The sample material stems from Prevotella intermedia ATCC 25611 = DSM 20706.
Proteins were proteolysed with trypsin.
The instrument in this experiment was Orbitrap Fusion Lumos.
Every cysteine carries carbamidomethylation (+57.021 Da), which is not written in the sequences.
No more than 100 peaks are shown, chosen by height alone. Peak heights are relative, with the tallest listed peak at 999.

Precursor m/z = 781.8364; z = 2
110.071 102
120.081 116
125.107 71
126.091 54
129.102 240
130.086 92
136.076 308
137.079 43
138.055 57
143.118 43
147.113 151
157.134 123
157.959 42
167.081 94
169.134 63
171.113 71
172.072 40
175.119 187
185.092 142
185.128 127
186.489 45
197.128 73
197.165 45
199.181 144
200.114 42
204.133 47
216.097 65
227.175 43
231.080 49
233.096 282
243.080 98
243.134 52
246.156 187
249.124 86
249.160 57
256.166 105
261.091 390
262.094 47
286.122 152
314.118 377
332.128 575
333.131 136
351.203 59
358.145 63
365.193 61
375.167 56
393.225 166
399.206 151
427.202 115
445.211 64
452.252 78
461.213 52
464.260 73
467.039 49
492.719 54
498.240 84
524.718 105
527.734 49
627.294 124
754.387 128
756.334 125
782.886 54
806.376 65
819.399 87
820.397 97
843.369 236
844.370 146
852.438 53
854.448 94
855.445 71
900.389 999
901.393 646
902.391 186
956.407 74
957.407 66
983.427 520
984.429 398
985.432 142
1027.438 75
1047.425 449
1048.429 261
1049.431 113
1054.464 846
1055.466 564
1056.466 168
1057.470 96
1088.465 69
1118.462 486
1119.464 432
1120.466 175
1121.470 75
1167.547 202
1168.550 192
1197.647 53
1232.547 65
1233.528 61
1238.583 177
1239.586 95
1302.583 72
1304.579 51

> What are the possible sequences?
EMALAM[Oxidation]GSEM[Dioxidation]AFAR (prob. 90%)

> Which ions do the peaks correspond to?
175.12 [y1], 246.16 [y2], 393.23 [y3], 464.26 [y4], 627.29 [y5], 756.33 [y6], 843.37 [y7], 900.39 [y8], 1047.43 [y9], 1118.46 [y10], 1302.58 [y12], 261.09 [b2], 332.13 [b3], 445.21 [b4], 983.43 [y9-64], 1054.46 [y10-64], 1167.55 [y11-64], 1238.58 [y12-64], 243.08 [b2-18], 314.12 [b3-18], 427.20 [b4-18], 498.24 [b5-18], 233.10 [a2], 157.13 [int. AL-28], 185.13 [int. AL], 256.17 [int. ALA], 120.08 [F immonium], 262.09 [b2 iso1], 333.13 [b3 iso1], 844.37 [y7 iso1], 901.39 [y8 iso1], 902.39 [y8 iso2], 984.43 [y9-64 iso1], 985.43 [y9-64 iso2], 1048.43 [y9 iso1], 1049.43 [y9 iso2], 1055.47 [y10-64 iso1], 1056.47 [y10-64 iso2], 1057.47 [y10-64 iso3], 1119.46 [y10 iso1], 1120.47 [y10 iso2], 1121.47 [y10 iso3], 1168.55 [y11-64 iso1], 1239.59 [y12-64 iso1]

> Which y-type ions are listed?
y1, y2, y3, y4, y5, y6, y7, y8, y9, y10 and y12.

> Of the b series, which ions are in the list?
b2, b3 and b4.

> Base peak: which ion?
m/z 900.389, ion y8, the last 8 residues (GSEMAFAR), charge 1+.